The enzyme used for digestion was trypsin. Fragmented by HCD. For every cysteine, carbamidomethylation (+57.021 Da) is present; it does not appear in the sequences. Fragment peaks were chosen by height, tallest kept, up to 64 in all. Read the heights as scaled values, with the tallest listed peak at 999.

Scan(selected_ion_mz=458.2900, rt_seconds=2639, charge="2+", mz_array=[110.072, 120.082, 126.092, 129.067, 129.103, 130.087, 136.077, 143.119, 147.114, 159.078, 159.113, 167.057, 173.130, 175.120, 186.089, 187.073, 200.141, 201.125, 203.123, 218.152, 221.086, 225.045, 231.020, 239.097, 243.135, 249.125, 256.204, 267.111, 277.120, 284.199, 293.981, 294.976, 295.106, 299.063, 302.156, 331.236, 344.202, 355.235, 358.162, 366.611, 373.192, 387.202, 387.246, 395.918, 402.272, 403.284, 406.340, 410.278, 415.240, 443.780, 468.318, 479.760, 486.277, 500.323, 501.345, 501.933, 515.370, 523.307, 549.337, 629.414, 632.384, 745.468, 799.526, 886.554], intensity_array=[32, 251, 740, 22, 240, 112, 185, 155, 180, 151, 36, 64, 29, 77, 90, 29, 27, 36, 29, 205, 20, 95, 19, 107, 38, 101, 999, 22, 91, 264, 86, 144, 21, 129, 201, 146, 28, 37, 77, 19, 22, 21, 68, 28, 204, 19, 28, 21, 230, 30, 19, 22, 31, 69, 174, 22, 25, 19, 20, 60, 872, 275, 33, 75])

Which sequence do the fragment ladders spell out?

For the precursor at m/z 458.2900 in charge state 2+, the neutral mass is 914.565 Da.

For the y series, read from the C-terminus and start from water plus a proton (19.018):
y1 147.114: +128.096 = K
y2 218.152: +71.038 = A
y3 331.236: +113.084 = L/I
y4 402.272: +71.036 = A
y5 501.345: +99.073 = V
y6 632.384: +131.039 = M
y7 745.468: +113.084 = L/I
Step from the last y ion to MH+: 170.10 = a gap, perhaps A + V, or G + L/I

We read the b series from the N-terminus, starting from a proton (1.007):
b? 284.199: +283.192 = a gap (residues unknown)
b? 415.240: +131.041 = M

Partial sequence: [gap 170.10]LMVALAK. Any L could be I.

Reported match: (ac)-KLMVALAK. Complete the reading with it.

170.10: (ac)-K, 170.106 by calculation
Calculated mass 914.562 Da; observed 914.565 Da.

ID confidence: 95%
Fragment ions: 129.103 -> y1-H2O, 130.087 -> y1-NH3, 143.119 -> a1, 147.114 -> y1, 200.141 -> y2-H2O, 201.125 -> y2-NH3, 218.152 -> y2, 256.204 -> a2, 284.199 -> b2, 302.156 -> int. MVA, 331.236 -> y3, 344.202 -> int. LMV, 355.235 -> int. VALA, 387.246 -> a3, 402.272 -> y4, 415.240 -> b3, 501.345 -> y5, 632.384 -> y6, 745.468 -> y7